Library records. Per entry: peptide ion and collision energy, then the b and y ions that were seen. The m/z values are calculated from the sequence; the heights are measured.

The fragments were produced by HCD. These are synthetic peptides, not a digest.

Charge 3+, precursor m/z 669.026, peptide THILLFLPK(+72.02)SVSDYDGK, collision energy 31
147.113; 9 [y1+]
204.134; 42 [y2+]
239.114; 24 [b2+]
289.687; 1 [b5++]
319.161; 17 [y3+]
352.198; 35 [b3+]
363.221; 1 [b6++]
392.180; 1 [y7++]
419.763; 1 [b7++]
465.282; 30 [b4+]
468.289; 1 [b8++]
482.225; 20 [y4+]
535.754; 2 [y9++]
568.347; 1 [b9++]
578.366; 48 [b5+]
584.280; 100 [y10++]
597.251; 6 [y5+]
611.863; 1 [b10++]
640.822; 4 [y11++]
684.284; 35 [y6+]
725.434; 89 [b6+]
783.352; 15 [y7+]
827.440; 1 [y14++]
838.519; 34 [b7+]
870.384; 63 [y8+]
935.571; 1 [b8+]
1070.500; 13 [y9+]
1135.687; 1 [b9+]
1167.553; 53 [y10+]
1280.637; 1 [y11+]
1540.789; 1 [y13+]

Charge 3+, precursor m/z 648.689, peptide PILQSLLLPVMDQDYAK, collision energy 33
147.113; 12 [y1+]
211.144; 22 [b2+]
218.150; 11 [y2+]
324.228; 21 [b3+]
381.213; 14 [y3+]
452.287; 29 [b4+]
496.240; 10 [y4+]
533.747; 42 [y9++]
539.319; 27 [b5+]
624.299; 21 [y5+]
652.403; 44 [b6+]
739.326; 31 [y6+]
765.487; 40 [b7+]
870.366; 94 [y7+]
878.571; 10 [b8+]
969.435; 33 [y8+]
1066.487; 100 [y9+]
1179.571; 8 [y10+]

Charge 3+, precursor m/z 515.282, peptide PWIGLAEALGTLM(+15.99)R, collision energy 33
175.119; 13 [y1+]
268.647; 2 [y4++]
284.139; 29 [b2+]
322.154; 8 [y2+]
353.699; 2 [y6++]
397.223; 16 [b3+]
435.238; 12 [y3+]
454.245; 17 [b4+]
536.286; 14 [y4+]
567.329; 26 [b5+]
593.308; 100 [y5+]
638.366; 30 [b6+]
706.392; 17 [y6+]
767.409; 42 [b7+]
777.429; 9 [y7+]
838.446; 22 [b8+]

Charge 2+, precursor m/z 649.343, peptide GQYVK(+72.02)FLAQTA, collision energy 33
186.087; 100 [b2+]
191.103; 75 [y2+]
319.161; 13 [y3+]
349.151; 69 [b3+]
448.219; 15 [b4+]
648.335; 15 [b5+]
795.404; 29 [b6+]
908.488; 26 [b7+]

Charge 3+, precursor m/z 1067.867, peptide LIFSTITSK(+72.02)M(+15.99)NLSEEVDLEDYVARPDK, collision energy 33
147.113; 15 [y1+]
227.175; 100 [b2+]
359.193; 29 [y3+]
374.244; 28 [b3+]
515.294; 16 [y4+]
562.324; 7 [b5+]
586.331; 37 [y5+]
660.825; 5 [y11++]
685.399; 22 [y6+]
848.462; 52 [y7+]
882.918; 6 [y15++]
939.460; 5 [y16++]
963.489; 42 [y8+]
996.481; 5 [y17++]
1069.999; 12 [y18++]
1092.532; 37 [y9+]
1170.057; 7 [y19++]
1205.616; 51 [y10+]
1213.573; 12 [y20++]
1264.097; 21 [y21++]
1320.639; 63 [y22++]
1320.643; 63 [y11+]
1414.679; 7 [y24++]
1419.711; 37 [y12+]
1548.754; 22 [y13+]
1677.797; 24 [y14+]
1764.829; 43 [y15+]
1877.913; 5 [y16+]
1991.956; 7 [y17+]